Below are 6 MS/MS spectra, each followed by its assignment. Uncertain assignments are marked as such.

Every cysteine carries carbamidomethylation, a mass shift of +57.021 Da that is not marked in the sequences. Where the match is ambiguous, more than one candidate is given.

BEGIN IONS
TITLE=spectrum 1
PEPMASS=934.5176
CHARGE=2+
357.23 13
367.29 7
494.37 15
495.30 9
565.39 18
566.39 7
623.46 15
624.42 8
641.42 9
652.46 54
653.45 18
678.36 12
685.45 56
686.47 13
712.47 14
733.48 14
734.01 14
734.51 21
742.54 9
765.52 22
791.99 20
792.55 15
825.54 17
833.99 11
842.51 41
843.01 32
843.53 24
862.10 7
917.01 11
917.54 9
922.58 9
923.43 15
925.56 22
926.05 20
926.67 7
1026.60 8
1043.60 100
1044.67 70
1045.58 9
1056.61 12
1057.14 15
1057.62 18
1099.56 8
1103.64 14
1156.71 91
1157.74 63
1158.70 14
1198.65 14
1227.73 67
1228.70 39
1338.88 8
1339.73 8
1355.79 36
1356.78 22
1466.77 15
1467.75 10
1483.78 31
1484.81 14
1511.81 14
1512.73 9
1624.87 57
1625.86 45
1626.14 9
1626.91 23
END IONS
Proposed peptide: IATVQQAIDYISAHLPK [almost certain]
Error: +0.2 ppm
From protein: Acyl carrier protein (acpP, A0A1E7YRR4)
Taxon: Acidithiobacillus caldus
Annotation:
y3	357.23
b4-H2O	367.29
y4	494.37
y5	565.39
y5 isotope	566.39
b6-H2O	623.46
b6	641.42
y6	652.46
y6 isotope	653.45
y12++	678.36
b7	712.47
y13-H2O++	733.48
y13++	742.54
y7	765.52
y14++	791.99
b8	825.54
y15++	842.51
b9-H2O	922.58
b9-NH3	923.43
parent-H2O++	925.56
y9-NH3	1026.60
y9	1043.60
y9 isotope	1044.67
b10	1103.64
y10	1156.71
y10 isotope	1157.74
b11-H2O	1198.65
y11	1227.73
y11 isotope	1228.70
y12-NH3	1338.88
y12-NH3 isotope	1339.73
y12	1355.79
y13-NH3	1466.77
y13-NH3 isotope	1467.75
y13	1483.78
y13 isotope	1484.81
b14	1511.81
b14 isotope	1512.73
b15	1624.87
b15 isotope	1625.86

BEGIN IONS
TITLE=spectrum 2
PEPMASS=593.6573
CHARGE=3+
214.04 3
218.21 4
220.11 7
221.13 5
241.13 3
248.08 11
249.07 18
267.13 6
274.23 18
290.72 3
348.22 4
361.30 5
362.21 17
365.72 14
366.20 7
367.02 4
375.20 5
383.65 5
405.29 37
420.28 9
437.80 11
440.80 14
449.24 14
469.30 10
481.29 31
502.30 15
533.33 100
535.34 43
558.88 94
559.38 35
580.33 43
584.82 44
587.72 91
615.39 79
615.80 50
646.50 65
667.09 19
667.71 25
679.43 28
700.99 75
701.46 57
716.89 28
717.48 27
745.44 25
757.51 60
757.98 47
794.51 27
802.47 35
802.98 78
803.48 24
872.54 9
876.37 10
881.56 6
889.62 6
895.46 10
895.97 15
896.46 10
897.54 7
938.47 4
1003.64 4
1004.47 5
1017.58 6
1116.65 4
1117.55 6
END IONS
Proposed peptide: QHISKPAEELLQMVR [almost certain]
Error: -0.5 ppm
From protein: Uncharacterized protein (BAE27_06965, A0A1E7YNC0)
Taxon: Acidithiobacillus caldus
Annotation:
b2-H2O	248.08
b2-NH3 or b7-H2O+++	249.07
y4++	267.13
y2	274.23
b3-H2O	361.30
b3-NH3	362.21
y3	405.29
b4-NH3	449.24
y4	533.33
parent-H2O+++	587.72
y5	646.50
y12++	700.99
y13++	757.51
b14++	802.98
y8	1017.58
b10-NH3	1116.65

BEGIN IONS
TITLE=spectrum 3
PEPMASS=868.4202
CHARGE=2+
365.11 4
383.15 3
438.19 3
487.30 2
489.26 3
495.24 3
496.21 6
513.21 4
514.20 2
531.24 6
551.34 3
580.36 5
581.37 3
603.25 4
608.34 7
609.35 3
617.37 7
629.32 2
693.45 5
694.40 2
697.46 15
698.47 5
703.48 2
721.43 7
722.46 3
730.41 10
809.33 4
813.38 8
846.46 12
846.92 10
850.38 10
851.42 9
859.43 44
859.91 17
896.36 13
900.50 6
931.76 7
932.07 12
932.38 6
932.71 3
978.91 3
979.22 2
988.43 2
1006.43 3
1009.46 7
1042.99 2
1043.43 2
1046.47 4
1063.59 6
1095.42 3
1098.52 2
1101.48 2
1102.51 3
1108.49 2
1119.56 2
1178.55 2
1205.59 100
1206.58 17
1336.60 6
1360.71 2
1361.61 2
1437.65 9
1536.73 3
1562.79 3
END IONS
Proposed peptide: QAVTMPVLSDTMETGR [almost certain]
Error: -1.3 ppm
From protein: Dihydrolipoamide acetyltransferase component of pyruvate dehydrogenase complex (BAE27_02755, A0A1E7YQM2)
Taxon: Acidithiobacillus caldus
Annotation:
b4-NH3	383.15
b5-H2O	513.21
b5	531.24
y11++	603.25
y7	809.33
parent-H2O++	859.43
y8	896.36
y9	1009.46
y10	1108.49
y11	1205.59
y11 isotope	1206.58
y12	1336.60
y13	1437.65
y14	1536.73

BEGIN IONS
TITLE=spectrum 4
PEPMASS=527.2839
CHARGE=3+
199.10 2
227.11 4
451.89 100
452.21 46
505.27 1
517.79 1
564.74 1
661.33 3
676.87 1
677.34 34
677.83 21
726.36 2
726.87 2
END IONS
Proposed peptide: LLPQAQQAHSVTMR [about even]
Annotation:
a2	199.10
b2	227.11
y12+++	451.89
b4	452.21
y12++	677.34

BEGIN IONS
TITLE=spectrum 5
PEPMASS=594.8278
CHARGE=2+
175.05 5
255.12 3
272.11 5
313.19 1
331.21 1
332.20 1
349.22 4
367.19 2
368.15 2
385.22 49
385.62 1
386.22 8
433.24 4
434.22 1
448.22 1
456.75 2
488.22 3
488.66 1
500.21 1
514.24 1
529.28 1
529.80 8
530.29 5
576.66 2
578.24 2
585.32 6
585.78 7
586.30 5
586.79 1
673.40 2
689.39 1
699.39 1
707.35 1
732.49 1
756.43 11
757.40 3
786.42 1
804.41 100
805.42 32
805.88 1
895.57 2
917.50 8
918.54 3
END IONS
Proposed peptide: IYRGAQDLPR [almost certain]
Error: -0.0 ppm
From protein: Small ribosomal subunit protein uS8 (rpsH, A0A1E7YR32)
Taxon: Acidithiobacillus caldus
Annotation:
y1	175.05
y2-NH3	255.12
y2	272.11
y3-H2O	367.19
y3	385.22
b3	433.24
b3 isotope	434.22
parent-H2O++	585.78
b6	689.39
y7	756.43
y7 isotope	757.40
b7	804.41
b7 isotope	805.42
b8	917.50
b8 isotope	918.54

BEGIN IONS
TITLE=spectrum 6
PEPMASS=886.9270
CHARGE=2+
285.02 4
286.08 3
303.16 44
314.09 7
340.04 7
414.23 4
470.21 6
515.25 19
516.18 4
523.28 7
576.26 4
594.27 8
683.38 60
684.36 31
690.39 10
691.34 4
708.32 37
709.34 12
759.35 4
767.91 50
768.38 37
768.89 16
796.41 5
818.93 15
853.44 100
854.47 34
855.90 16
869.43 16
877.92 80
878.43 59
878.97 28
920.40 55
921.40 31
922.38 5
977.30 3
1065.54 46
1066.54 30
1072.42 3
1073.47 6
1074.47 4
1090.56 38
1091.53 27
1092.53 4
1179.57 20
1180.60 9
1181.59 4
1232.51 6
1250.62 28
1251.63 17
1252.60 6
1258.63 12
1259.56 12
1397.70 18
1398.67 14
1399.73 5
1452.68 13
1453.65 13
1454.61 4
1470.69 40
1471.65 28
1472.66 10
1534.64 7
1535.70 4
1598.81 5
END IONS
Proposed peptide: HTHFANPDGLPAPDQR [almost certain]
Error: +0.2 ppm
Annotation:
y2	303.16
y4	515.25
y4 isotope	516.18
b4	523.28
b5-H2O	576.26
b5	594.27
y6	683.38
y6 isotope	684.36
b6-H2O or y13-H2O++	690.39
b6	708.32
b6 isotope	709.34
y14++	767.91
y7	796.41
y8	853.44
y8 isotope	854.47
parent-H2O++	877.92
b8	920.40
b8 isotope	921.40
b9	977.30
y10	1065.54
y10 isotope	1066.54
b10-H2O	1072.42
b10-NH3	1073.47
b10-NH3 isotope	1074.47
b10	1090.56
b10 isotope	1091.53
y11	1179.57
y11 isotope	1180.60
y12-H2O	1232.51
y12	1250.62
y12 isotope	1251.63
b12	1258.63
y13	1397.70
y13 isotope	1398.67
b14-H2O	1452.68
b14-NH3	1453.65
b14-NH3 isotope	1454.61
b14	1470.69
b14 isotope	1471.65
y14	1534.64
y14 isotope	1535.70
b15	1598.81

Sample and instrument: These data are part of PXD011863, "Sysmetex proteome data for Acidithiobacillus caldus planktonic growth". Sample organism: Acidithiobacillus caldus. Peptides were produced with trypsin as the protease. Source instrument: LTQ Orbitrap Elite. Fragment m/z values are accurate only to about 0.5.